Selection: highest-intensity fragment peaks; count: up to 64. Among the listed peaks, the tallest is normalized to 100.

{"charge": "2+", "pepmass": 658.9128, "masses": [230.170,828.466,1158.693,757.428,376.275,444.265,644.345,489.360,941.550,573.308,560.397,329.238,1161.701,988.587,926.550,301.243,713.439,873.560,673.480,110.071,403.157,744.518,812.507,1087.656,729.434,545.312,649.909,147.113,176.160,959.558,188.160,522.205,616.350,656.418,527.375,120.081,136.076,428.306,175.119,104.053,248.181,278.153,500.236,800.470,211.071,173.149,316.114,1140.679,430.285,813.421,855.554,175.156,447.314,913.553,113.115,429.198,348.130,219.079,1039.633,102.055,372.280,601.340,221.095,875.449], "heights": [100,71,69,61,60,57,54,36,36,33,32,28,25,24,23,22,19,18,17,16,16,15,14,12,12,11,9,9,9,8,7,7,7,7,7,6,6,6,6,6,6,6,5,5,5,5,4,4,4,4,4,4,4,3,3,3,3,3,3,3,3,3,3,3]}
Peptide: (+229.16)-VDEALALK(+229.16) - confident, 99%
Elemental formula: C54[13C]8H107N11[15N]2O17 | Calculated mass: 1315.8117 Da | Error: -0.5 ppm | Matched intensity: 68% | Bond coverage: 7 of 7 | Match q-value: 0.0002 | Protein match: Small ribosomal subunit protein bS16 (rpsP, P66439) | Residues: 52-59 | Protein's organism: Staphylococcus aureus | Neutral mass: 1315.811 Da | Residues the ladder does not order: none
Fragment ions: Imm-E at 102.055; intact tag at 230.170; a1 at 301.243; internal-DEA at 316.114; b1 at 329.238; y1 at 376.275; internal-DEAL at 429.198; b2 at 444.265; y2 at 489.360; a3 at 545.312; y3 at 560.397; b3 at 573.308; a4 at 616.350; b4 at 644.345; parent-18(2+) at 649.909; y4 at 673.480; a5 at 729.434; y5 at 744.518; b5 at 757.428; a6 at 800.470; b6 at 828.466; y6-18 at 855.554; y6 at 873.560; a7 at 913.553; b7 at 941.550; y7 at 988.587

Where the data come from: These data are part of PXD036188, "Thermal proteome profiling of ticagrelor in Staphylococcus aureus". The sample was prepared from Staphylococcus aureus. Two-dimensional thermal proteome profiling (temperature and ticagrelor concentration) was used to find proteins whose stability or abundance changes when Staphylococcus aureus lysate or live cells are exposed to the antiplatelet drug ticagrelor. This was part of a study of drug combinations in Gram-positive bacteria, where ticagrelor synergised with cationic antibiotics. Conditions of this sample: tmt mix: ticagrelor doses and temperatures (2D thermal proteome profiling). The protease used was trypsin. The instrument was Q Exactive.